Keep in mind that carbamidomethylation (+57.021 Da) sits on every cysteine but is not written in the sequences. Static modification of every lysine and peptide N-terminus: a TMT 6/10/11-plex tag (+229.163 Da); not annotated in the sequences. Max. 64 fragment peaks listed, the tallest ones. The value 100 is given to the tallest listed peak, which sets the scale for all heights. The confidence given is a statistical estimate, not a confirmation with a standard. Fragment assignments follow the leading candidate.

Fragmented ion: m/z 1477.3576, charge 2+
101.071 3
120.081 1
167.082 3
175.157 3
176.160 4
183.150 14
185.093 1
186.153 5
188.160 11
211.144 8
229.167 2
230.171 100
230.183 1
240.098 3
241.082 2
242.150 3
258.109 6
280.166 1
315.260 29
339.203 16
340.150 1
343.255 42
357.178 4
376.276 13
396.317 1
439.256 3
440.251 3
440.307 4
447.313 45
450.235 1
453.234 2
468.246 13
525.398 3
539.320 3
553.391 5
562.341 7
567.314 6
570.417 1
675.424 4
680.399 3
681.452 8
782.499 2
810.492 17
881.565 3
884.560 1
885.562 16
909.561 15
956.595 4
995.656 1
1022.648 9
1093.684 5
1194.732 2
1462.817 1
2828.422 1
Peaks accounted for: 376.276 y1 +K, 447.313 y2 +A, 562.341 y3 +D, 675.424 y4 +L, 885.562 y6 +PL, 956.595 y7 +A, 1462.817 y12, 343.255 b1 +I, 440.307 b2 +P, 553.391 b3 +L, 681.452 b4 +Q, 810.492 b5 +E, 909.561 b6 +V, 1022.648 b7 +L, 1093.684 b8 +A, 1194.732 b9 +T, 315.260 a1, 525.398 a3, 782.499 a5, 881.565 a6, 167.082 internal PS-H2O, 183.150 internal PL-CO, 185.093 internal PS, 211.144 internal PL, 240.098 internal QE-H2O, 242.150 internal LQ, 258.109 internal QE, 339.203 internal PLQ, 357.178 internal QEV, 439.256 internal PLLD, 468.246 internal PLQE, 567.314 internal PLQEV, 680.399 internal PLQEVL, 101.071 imm(Q), 120.081 imm(F), 230.171 intact tag
Likeliest peptide: IPLQEVLATPSLSASFNAPLLDAK, 0.99
Modifications: only the fixed ones | Elemental formula: C130[13C]8H227N29[15N]2O39 | Theoretical neutral mass: 2952.6942 Da | Backbone bonds with an ion: 16 of 23 | Species: Mus musculus | Stretches of unproven order: P10-L12, S13-N17, P19-L20

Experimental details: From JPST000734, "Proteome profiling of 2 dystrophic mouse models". The sample comes from Mus musculus. Sample details: strain: C57BL/6 background; material: tibialis anterior muscle; health: mixed: healthy and Duchenne muscular dystrophy models; multiplexed genotypes: wild type, mdx, mdx52 (3 mice each); fraction: IEF fraction 42. The digest was prepared with trypsin. Peptides were fragmented with HCD and the spectra were recorded on Q Exactive.